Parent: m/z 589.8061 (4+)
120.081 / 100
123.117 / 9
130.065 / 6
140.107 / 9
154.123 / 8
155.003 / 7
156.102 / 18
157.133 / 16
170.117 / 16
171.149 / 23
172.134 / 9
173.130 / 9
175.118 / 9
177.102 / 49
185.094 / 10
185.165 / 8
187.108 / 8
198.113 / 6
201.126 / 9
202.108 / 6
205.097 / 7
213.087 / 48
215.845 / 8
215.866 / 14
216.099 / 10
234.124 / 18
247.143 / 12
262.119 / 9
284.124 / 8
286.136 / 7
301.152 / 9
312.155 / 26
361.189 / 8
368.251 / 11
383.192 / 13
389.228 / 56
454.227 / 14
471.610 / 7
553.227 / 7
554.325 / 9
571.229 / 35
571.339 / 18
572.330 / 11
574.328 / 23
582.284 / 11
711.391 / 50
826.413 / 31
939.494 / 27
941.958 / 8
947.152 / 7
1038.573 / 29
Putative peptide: GFPDVAAQATNFVVIDHGQTLR (90%)
Chemical formula: C105H162N30O32
Calculated mass: 2355.1971 Da
Error: -0.8 ppm
Matched intensity: 45%
Observed mass: 2355.195 Da
Order not shown by the fragments: G1-F2, P3-V13, G18-L21
Ions assigned:
120.081: imm F
175.118: y1
177.102: a2
205.097: b2
301.152: internal-QAT
312.155: internal-PDV
383.192: internal-PDVA
454.227: internal-PDVAA
574.328: y5
582.284: internal-PDVAAQ
711.391: y6
826.413: y7
939.494: y8
1038.573: y9

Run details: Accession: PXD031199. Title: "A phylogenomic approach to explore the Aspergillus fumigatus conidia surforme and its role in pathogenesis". Sample details: material: conidial surface peptides (trypsin shaving); medium: potato dextrose agar. Digestion was done with trypsin. These spectra were measured on Q Exactive HF.